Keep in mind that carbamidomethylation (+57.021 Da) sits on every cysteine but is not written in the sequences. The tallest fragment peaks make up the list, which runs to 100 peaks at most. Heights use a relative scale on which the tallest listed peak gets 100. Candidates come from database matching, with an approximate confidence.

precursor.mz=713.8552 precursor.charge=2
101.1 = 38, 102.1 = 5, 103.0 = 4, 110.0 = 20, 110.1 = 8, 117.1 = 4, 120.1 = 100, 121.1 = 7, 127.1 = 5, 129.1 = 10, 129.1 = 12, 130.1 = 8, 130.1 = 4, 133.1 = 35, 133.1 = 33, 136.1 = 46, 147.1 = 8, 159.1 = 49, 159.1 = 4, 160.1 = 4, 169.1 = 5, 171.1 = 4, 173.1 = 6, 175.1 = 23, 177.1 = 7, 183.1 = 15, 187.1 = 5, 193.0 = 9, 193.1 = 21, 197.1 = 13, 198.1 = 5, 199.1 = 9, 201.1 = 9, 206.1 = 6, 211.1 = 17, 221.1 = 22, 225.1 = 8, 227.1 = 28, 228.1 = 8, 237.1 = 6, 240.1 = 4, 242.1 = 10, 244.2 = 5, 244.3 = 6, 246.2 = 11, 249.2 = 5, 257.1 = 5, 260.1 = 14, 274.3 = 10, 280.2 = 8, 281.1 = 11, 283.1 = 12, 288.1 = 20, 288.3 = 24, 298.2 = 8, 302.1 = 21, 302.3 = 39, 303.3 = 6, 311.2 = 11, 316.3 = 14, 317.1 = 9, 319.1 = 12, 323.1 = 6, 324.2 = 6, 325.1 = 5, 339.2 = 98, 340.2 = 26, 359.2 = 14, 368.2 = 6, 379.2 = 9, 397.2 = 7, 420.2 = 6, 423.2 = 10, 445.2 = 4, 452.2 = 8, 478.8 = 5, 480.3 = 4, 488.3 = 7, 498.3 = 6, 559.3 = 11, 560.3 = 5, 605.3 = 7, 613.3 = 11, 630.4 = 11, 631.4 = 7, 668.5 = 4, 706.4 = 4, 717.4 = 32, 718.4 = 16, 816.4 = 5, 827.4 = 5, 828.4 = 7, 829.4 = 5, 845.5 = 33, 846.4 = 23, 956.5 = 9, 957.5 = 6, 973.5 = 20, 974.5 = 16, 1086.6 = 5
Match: unassigned

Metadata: The origin of the sample is Oryza sativa. Recorded for this sample: strain: Zhonghua 11 (japonica); material: seedlings; extract: anti-FLAG immunoprecipitation, in-gel trypsin digest. Instrument used: LTQ Orbitrap Velos. Low-resolution MS/MS; allow 0.5 m/z on fragment masses.